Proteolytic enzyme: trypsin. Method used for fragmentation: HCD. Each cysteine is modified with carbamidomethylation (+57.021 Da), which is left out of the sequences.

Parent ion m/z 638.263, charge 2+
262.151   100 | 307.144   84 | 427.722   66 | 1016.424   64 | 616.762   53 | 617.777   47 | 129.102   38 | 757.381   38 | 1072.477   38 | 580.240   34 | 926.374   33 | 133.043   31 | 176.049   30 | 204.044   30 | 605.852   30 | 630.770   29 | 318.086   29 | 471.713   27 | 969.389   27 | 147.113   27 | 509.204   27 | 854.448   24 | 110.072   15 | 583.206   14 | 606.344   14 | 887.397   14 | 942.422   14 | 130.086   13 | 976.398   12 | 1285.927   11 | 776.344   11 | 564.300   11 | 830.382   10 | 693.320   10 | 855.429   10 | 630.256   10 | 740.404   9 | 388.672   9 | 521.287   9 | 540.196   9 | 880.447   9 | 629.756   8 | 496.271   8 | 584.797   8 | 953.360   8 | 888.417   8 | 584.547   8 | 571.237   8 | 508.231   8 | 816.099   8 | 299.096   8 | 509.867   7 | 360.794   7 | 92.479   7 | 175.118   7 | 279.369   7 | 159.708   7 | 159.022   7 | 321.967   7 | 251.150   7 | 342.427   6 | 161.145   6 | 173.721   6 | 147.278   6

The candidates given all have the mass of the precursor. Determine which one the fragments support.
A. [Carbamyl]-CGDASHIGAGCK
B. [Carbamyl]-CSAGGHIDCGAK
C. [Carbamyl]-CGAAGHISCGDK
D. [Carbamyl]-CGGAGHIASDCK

Answer D: [Carbamyl]-CGGAGHIASDCK.

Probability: 0.99
Fragment annotation: 147.113 [y1]; 307.144 [y2]; 509.204 [y4]; 580.240 [y5]; 693.320 [y6]; 830.382 [y7]; 887.397 [y8]; 508.231 [y10^2]; 1072.477 [y11]; 204.044 [b1]; 318.086 [b3]; 583.206 [b6]; 969.389 [b10]; 129.102 [y1-H2O]; 130.086 [y1-NH3]; 176.049 [a1]; 629.756 [p-NH3^2]; 110.072 [immonium H]; 133.043 [immonium C(cam)]; 630.256 [p-NH3^2 13C]